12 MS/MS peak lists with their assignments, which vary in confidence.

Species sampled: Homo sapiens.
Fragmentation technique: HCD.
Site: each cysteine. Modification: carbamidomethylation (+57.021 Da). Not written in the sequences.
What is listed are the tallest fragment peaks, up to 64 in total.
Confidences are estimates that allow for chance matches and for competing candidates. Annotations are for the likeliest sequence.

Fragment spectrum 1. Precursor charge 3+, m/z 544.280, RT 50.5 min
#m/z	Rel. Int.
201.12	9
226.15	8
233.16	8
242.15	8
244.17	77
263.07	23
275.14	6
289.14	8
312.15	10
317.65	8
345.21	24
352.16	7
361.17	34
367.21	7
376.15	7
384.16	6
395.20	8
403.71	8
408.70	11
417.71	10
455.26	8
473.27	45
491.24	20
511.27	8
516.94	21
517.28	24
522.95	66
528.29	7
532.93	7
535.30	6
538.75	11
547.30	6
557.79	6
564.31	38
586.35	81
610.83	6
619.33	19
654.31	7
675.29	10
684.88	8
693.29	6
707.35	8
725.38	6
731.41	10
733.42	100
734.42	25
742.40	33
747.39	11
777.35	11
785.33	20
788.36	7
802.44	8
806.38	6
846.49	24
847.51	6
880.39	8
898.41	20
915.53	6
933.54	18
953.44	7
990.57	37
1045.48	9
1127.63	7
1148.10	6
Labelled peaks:
244.17 y2
345.21 y3
473.27 y4
586.35 y5
733.42 y6
367.21 y6²⁺
933.54 y8
990.57 y9
1127.63 y10
564.31 y10²⁺
684.88 y12²⁺
742.40 y13²⁺
263.07 b2
376.15 b3
785.33 b7
898.41 b8
1045.48 b9
226.15 y2-H2O
455.26 y4-H2O
915.53 y8-H2O
619.33 y11-H2O²⁺
312.15 b3-CH4SO
384.16 b7-H2O²⁺
880.39 b8-H2O
522.95 precursor-CH4SO³⁺
201.12 internal SL
242.15 internal LQ
395.20 internal HGSL
Best match: M(+15.99)DLQHGSLFLQTPK
Estimated probability: 0.99
Bond coverage: 12 of 13; Stretches of unproven order: P13-K14

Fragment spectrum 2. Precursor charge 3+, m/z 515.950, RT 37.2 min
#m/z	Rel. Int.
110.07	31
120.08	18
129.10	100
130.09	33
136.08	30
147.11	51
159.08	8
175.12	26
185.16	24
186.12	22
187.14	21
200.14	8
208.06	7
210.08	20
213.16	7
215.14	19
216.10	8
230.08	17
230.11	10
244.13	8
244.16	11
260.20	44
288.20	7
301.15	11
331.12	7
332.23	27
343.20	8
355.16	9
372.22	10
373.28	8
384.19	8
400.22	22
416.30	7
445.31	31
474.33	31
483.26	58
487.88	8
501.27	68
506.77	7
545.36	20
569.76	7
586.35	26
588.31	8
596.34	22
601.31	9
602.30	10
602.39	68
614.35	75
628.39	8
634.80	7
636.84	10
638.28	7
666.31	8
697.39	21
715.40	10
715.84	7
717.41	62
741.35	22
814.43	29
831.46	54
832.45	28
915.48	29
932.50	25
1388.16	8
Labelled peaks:
147.11 y1
260.20 y2
373.28 y3
187.14 y3²⁺
474.33 y4
545.36 y5
602.39 y6
717.41 y7
831.46 y8
932.50 y9
186.12 b2
301.15 b3
400.22 b4
501.27 b5
614.35 b6
715.40 b7
129.10 y1-H2O
130.09 y1-NH3
814.43 y8-NH3
915.48 y9-NH3
483.26 b5-H2O
596.34 b6-H2O
697.39 b7-H2O
372.22 a4
586.35 a6
215.14 internal TI
216.10 internal TN
230.08 internal ND
230.11 internal GAT
331.12 internal TND
343.20 internal GATI
Best match: KGDVTITNDGATILK
Estimated probability: 0.90
Bond coverage: 13 of 14; Stretches of unproven order: K1-G2

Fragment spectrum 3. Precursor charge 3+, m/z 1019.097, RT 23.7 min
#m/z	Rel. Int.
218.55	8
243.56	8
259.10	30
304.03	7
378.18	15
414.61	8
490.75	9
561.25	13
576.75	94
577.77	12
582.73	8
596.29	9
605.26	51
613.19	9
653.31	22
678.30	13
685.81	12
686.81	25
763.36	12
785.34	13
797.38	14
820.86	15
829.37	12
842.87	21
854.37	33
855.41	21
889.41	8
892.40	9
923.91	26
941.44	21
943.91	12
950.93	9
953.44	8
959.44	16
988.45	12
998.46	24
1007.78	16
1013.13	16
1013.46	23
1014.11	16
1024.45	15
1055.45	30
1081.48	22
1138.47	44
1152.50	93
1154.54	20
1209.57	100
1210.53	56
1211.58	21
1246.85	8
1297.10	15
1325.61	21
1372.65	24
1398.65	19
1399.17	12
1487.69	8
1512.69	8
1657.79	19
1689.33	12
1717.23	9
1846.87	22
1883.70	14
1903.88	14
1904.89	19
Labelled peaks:
596.29 y6
653.31 y7
854.37 y10
1055.45 y13
1152.50 y14
576.75 y14²⁺
605.26 y15²⁺
686.81 y16²⁺
259.10 b3
763.36 b8
1138.47 b12
Best match: SGNFGGSRNM(+15.99)GGPYGGGNYGPGGSGGSGGYGGRS
Estimated probability: 0.90
Bond coverage: 10 of 33; Stretches of unproven order: S1-N3, F4-R8, N9-G12, P13-N18, G22-S24, G25-S27, G29-S34

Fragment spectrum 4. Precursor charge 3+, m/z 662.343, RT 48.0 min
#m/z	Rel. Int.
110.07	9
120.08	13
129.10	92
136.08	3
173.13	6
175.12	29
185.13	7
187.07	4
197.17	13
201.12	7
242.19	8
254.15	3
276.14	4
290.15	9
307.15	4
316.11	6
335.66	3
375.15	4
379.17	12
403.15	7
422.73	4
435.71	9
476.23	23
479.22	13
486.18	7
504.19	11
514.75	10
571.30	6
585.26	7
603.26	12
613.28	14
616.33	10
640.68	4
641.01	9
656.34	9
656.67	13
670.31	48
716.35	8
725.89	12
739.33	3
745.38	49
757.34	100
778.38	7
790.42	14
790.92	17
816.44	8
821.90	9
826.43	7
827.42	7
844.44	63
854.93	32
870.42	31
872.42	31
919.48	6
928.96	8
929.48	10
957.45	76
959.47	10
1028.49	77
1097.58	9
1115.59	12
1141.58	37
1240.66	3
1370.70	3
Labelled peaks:
175.12 y1
290.15 y2
476.23 y3
613.28 y4
307.15 y4²⁺
670.31 y5
335.66 y5²⁺
757.34 y6
379.17 y6²⁺
870.42 y7
435.71 y7²⁺
957.45 y8
1028.49 y9
514.75 y9²⁺
1141.58 y10
571.30 y10²⁺
1240.66 y11
778.38 y14²⁺
821.90 y15²⁺
872.42 y16²⁺
928.96 y17²⁺
242.19 b2
616.33 b6
745.38 b7
844.44 b8
422.73 b8²⁺
1115.59 b11
739.33 y6-H2O
826.43 b8-H2O
827.42 b8-NH3
1097.58 b11-H2O
816.44 a8
656.34 precursor-H2O³⁺
656.67 precursor-NH3³⁺
173.13 internal SL-CO
185.13 internal LA
187.07 internal GE
201.12 internal SL
316.11 internal GEE
375.15 internal TSGE
403.15 internal SGEE
110.07 H immonium
Best match: KITSGEEVLASLSGHWDR
Estimated probability: 0.99
Bond coverage: 16 of 17; Stretches of unproven order: G5-E6

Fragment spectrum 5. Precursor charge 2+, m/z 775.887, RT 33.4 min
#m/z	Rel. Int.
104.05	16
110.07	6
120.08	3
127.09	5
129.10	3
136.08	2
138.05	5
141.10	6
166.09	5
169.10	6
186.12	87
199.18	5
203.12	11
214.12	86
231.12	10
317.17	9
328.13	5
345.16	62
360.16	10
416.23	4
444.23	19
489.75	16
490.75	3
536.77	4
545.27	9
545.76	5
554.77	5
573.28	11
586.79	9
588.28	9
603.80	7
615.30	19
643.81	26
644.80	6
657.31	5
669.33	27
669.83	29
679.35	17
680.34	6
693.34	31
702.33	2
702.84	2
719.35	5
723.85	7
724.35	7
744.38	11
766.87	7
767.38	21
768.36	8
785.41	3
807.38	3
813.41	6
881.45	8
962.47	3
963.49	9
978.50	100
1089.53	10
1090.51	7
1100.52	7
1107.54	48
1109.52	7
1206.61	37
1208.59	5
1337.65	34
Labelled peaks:
166.09 y1
588.28 y5
744.38 y6
881.45 y7
978.50 y8
489.75 y8²⁺
1107.54 y9
1206.61 y10
603.80 y10²⁺
1337.65 y11
669.33 y11²⁺
214.12 b2
345.16 b3
444.23 b4
573.28 b5
807.38 b7
963.49 b8
615.30 b10²⁺
643.81 b11²⁺
693.34 b12²⁺
1089.53 y9-H2O
1090.51 y9-NH3
545.27 y9-H2O²⁺
545.76 y9-NH3²⁺
328.13 b3-NH3
186.12 a2
317.17 a3
767.38 precursor-NH3²⁺
203.12 internal VM-CO
231.12 internal VM
360.16 internal MVE
104.05 M immonium
110.07 H immonium
120.08 F immonium
669.83 y11²⁺+i
Best match: NVMVEPHRHEGVF
Estimated probability: 0.99
Bond coverage: 10 of 12; Stretches of unproven order: N1-V2, H9-E10

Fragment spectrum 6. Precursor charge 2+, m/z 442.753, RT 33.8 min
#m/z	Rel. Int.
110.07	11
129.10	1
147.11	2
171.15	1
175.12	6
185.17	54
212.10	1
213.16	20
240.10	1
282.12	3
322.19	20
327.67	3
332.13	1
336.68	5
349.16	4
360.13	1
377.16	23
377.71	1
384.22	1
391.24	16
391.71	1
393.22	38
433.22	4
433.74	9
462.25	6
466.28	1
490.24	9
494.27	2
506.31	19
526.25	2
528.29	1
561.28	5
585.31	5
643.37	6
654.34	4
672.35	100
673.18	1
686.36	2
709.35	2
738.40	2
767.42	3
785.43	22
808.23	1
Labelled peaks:
147.11 y1
391.24 y3
528.29 y4
585.31 y5
672.35 y6
336.68 y6²⁺
785.43 y7
393.22 y7²⁺
213.16 b2
494.27 b5
738.40 b7
129.10 y1-H2O
654.34 y6-H2O
327.67 y6-H2O²⁺
767.42 y7-H2O
384.22 y7-H2O²⁺
185.17 a2
466.28 a5
433.74 precursor-H2O²⁺
282.12 internal SGH
110.07 H immonium
Best match: VLSGHPFK
Estimated probability: 0.99
Bond coverage: 6 of 7; Stretches of unproven order: P6-F7

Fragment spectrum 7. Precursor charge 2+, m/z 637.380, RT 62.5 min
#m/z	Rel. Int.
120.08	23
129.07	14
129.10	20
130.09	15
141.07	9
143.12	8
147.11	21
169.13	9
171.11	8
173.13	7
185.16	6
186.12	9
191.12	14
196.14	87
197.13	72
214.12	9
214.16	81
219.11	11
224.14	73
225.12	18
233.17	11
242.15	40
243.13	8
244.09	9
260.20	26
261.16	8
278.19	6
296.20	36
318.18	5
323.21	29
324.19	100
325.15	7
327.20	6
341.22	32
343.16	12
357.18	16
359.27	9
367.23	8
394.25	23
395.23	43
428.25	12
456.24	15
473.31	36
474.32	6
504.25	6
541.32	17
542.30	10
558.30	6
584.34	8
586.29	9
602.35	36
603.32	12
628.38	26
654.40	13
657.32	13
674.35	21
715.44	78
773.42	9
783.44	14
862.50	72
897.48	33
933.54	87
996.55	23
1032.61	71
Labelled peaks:
147.11 y1
260.20 y2
359.27 y3
473.31 y4
602.35 y5
715.44 y6
862.50 y7
933.54 y8
1032.61 y9
242.15 b2
341.22 b3
129.10 y1-H2O
130.09 y1-NH3
584.34 y5-H2O
224.14 b2-H2O
225.12 b2-NH3
323.21 b3-H2O
324.19 b3-NH3
394.25 b4-H2O
395.23 b4-NH3
541.32 b5-H2O
542.30 b5-NH3
654.40 b6-H2O
783.44 b7-H2O
897.48 b8-H2O
996.55 b9-H2O
214.16 a2
628.38 precursor-H2O²⁺
143.12 internal VA-CO
171.11 internal VA
186.12 internal NV-CO
191.12 internal AF-CO
214.12 internal NV
219.11 internal AF
233.17 internal FL-CO
243.13 internal LE
244.09 internal EN
261.16 internal FL
318.18 internal VAF
325.15 internal ENV-H2O
327.20 internal NVL
343.16 internal ENV
357.18 internal LEN
504.25 internal FLEN
120.08 F immonium
Best match: QLVAFLENVLK
Estimated probability: 0.99
Bond coverage: 9 of 10; Stretches of unproven order: Q1-L2

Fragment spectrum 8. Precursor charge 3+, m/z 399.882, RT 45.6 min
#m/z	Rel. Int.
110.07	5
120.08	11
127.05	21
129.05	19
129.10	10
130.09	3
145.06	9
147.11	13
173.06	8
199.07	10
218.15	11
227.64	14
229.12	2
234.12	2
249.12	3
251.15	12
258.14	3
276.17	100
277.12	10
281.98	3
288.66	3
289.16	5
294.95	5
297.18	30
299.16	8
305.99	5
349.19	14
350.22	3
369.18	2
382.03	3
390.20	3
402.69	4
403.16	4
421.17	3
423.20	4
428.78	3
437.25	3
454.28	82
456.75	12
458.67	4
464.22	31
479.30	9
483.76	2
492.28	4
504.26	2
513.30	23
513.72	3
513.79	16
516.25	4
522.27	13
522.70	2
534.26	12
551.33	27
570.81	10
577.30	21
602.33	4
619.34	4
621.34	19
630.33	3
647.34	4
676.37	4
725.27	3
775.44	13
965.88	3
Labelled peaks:
147.11 y1
218.15 y2
349.19 y3
464.22 y4
577.30 y5
289.16 y5²⁺
676.37 y6
775.44 y7
456.75 y8²⁺
513.30 y9²⁺
570.81 y10²⁺
173.06 b2
423.20 b4
522.27 b5
621.34 b6
129.10 y1-H2O
130.09 y1-NH3
504.26 b5-H2O
145.06 a2
258.14 a3
350.22 internal LHV
110.07 H immonium
Best match: GDLHVVLDMAK
Estimated probability: 0.99
Bond coverage: 10 of 10; Stretches of unproven order: none

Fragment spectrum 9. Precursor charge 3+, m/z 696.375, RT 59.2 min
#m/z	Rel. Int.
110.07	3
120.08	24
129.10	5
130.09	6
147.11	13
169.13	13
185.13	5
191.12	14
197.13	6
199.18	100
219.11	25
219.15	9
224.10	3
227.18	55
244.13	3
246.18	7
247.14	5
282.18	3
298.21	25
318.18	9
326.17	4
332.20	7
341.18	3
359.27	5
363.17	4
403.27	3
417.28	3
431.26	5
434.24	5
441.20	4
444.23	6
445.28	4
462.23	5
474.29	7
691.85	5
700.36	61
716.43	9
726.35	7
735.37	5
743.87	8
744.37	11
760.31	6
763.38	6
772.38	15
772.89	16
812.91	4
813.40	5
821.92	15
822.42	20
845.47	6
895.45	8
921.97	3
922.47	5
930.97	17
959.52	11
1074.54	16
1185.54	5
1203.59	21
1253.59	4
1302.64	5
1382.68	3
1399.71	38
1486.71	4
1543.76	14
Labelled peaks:
359.27 y3
959.52 y8
1074.54 y9
1203.59 y10
1302.64 y11
1399.71 y12
700.36 y12²⁺
743.87 y13²⁺
1543.76 y14
772.38 y14²⁺
821.92 y15²⁺
895.45 y16²⁺
930.97 y17²⁺
227.18 b2
298.21 b3
445.28 b4
1382.68 y12-NH3
691.85 y12-NH3²⁺
735.37 y13-NH3²⁺
763.38 y14-H2O²⁺
812.91 y15-H2O²⁺
813.40 y15-NH3²⁺
921.97 y17-H2O²⁺
199.18 a2
120.08 F immonium
744.37 y13²⁺+i
772.89 y14²⁺+i
822.42 y15²⁺+i
922.47 y17-H2O²⁺+i
Best match: IIAFVGSPVEDN(+0.98)EKDLVKL
Estimated probability: 0.90
Bond coverage: 11 of 18; Stretches of unproven order: N12-L16, V17-L19

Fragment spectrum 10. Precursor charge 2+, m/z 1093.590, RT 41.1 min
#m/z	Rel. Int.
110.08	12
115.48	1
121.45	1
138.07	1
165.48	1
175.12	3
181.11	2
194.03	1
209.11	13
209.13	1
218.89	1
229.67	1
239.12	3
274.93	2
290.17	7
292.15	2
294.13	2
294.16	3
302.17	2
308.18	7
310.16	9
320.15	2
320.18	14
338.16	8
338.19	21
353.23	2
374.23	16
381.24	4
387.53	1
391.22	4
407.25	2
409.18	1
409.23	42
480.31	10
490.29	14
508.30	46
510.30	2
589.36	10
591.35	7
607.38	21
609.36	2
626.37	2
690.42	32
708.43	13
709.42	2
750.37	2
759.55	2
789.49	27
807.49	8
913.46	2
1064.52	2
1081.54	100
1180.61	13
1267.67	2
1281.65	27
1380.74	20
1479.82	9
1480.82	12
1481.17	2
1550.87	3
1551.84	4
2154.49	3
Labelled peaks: none
Best match: K(+42.01)KVTHAVVTVPAYFNDAQR
Estimated probability: 0.40
Other possibilities: (+42.01)-KKVTHAVVTVPAYFNDAQR, 0.15; SRFKFIDIGINLTDPM(+15.99)FR, 0.15

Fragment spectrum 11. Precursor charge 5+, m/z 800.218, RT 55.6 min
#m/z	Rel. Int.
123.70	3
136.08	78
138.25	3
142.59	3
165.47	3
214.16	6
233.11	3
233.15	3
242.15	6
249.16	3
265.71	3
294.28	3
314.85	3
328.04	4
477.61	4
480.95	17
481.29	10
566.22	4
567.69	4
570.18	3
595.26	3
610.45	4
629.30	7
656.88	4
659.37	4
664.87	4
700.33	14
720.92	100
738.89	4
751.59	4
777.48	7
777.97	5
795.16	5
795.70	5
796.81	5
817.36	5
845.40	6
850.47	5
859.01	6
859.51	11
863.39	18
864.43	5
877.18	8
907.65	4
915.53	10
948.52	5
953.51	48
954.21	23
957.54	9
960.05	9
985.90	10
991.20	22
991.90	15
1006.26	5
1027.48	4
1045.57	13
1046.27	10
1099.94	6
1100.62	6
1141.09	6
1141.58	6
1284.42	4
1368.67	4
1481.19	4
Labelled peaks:
720.92 y12²⁺
480.95 y12³⁺
953.51 y24³⁺
991.20 y25³⁺
1045.57 y26³⁺
242.15 b2
629.30 b6
700.33 b7
863.39 b8
850.47 y14-NH3²⁺
214.16 a2
796.81 precursor-NH3⁵⁺
136.08 Y immonium
Best match: QLNDSAAYYLNDLERIAQSDYIPTQQDVLRTRVK
Estimated probability: 0.60

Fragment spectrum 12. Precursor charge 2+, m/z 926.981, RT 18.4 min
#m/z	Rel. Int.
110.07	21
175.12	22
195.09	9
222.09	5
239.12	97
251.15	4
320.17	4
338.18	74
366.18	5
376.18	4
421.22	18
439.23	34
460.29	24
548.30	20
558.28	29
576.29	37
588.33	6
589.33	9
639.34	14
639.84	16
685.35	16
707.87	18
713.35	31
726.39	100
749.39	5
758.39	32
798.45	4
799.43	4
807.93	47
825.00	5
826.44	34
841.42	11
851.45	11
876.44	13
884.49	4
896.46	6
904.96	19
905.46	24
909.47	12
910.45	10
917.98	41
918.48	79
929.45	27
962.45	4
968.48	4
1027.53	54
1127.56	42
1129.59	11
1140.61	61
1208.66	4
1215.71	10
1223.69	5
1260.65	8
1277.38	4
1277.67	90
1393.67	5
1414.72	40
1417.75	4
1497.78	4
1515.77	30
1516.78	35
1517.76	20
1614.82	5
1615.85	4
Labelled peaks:
175.12 y1
460.29 y4
589.33 y5
726.39 y6
841.42 y7
1027.53 y9
1140.61 y10
1277.67 y11
639.34 y11²⁺
1414.72 y12
707.87 y12²⁺
1515.77 y13
758.39 y13²⁺
807.93 y14²⁺
239.12 b2
338.18 b3
439.23 b4
576.29 b5
713.35 b6
826.44 b7
1127.56 b10
1393.67 b12
1260.65 y11-NH3
749.39 y13-H2O²⁺
320.17 b3-H2O
421.22 b4-H2O
558.28 b5-H2O
548.30 a5
685.35 a6
917.98 precursor-H2O²⁺
251.15 internal HL
376.18 internal THH
110.07 H immonium
639.84 y11²⁺+i
918.48 precursor-H2O²⁺+i
1516.78 y13+i
Best match: THVTHHLVSDHEATLR
Estimated probability: 0.99
Bond coverage: 11 of 15; Stretches of unproven order: T1-H2, V8-S9, A13-L15